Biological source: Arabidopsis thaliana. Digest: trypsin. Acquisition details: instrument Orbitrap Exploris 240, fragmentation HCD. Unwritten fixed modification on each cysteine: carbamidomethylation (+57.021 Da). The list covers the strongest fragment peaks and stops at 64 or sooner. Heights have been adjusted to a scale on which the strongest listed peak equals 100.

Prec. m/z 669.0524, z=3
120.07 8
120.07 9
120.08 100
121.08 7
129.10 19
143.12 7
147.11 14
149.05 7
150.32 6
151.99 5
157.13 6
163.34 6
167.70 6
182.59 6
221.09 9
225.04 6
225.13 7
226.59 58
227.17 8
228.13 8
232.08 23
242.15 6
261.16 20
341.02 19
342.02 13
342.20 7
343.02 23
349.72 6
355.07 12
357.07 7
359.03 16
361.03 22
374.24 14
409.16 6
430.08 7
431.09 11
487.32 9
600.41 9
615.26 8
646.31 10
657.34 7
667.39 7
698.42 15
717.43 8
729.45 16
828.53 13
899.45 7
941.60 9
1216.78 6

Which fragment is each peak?
imm. F at 120.08, y1-H2O at 129.10, y1 at 147.11, b2 at 232.08, y2 at 261.16, internal IVE at 342.20, y3 at 374.24, y4 at 487.32, y5 at 600.41, b6 at 646.31, y6 at 729.45, y7 at 828.53, b9-H2O at 899.45, y8 at 941.60

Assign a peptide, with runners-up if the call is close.
ACMIGLIGTFIVELILNK
Posterior probability: 99%

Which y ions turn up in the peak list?
y1, y2, y3, y4, y5, y6, y7 and y8.

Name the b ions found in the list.
b2 and b6.

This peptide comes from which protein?
Light-harvesting complex-like protein OHP1, chloroplastic (OHP1, O81208), residues 75 to 92 (shared; other genes: 2).

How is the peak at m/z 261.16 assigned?
The peak at m/z 261.16 is y2: the last 2 residues (NK), charge 1+.